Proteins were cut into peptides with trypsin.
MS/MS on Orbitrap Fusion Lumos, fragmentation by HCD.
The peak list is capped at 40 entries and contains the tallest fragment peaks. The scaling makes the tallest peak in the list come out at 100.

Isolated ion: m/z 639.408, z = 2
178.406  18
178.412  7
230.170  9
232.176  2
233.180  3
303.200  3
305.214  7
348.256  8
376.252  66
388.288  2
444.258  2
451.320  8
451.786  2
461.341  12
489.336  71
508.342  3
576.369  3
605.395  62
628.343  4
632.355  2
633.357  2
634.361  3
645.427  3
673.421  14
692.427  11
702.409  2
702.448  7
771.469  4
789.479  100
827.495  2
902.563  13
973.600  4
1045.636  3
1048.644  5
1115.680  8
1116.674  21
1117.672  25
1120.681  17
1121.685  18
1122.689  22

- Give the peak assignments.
  - 451.320: y1
- 508.342: y2
- 605.395: y3
- 692.427: y4
- 789.479: y5
- 902.563: y6
- 451.786: y6^2
- 376.252: b1
- 489.336: b2
- 673.421: b4
- 827.495: b6
- 771.469: y5-H2O
- 348.256: a1
- 461.341: a2
- 645.427: a4
- 305.214: whole tag

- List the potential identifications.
  [+304.2071]-AIPSPGK[+304.2071] 99%

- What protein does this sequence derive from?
  SLAIN motif-containing protein 2 (SLAIN2, Q9P270), residues 453 to 459.

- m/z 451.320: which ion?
  The peak at m/z 451.320 belongs to y1, i.e. the last residue (K), charge 1+.

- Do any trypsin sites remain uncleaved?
  Missed cleavages: none.